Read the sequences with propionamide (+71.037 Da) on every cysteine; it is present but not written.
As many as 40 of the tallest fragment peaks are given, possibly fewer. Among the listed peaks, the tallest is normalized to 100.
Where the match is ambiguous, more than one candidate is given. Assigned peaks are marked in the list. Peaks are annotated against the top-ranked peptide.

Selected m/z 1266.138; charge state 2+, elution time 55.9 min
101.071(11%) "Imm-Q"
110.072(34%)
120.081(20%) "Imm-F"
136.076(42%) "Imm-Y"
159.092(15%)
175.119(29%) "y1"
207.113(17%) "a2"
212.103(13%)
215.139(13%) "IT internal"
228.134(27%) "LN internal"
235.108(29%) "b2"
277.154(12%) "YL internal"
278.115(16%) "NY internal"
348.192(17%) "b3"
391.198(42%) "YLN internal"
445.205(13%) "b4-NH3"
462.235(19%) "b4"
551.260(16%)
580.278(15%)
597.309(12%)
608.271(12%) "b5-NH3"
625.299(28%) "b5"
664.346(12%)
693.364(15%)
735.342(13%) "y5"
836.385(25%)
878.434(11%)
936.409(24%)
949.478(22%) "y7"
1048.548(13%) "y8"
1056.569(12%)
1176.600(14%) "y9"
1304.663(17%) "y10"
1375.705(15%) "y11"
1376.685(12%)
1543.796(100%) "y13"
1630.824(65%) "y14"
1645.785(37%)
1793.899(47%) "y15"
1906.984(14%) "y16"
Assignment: AYLNYLYSPAAQQVITSFYYR (very strong)
Modified residues: none | Calculated mass: 2530.2533 Da | Cleavages seen: 14 of 20 | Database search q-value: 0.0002 | Neutral mass: 2530.261 Da

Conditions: Digestion was done with trypsin. Tandem mass spectra were obtained on Q Exactive.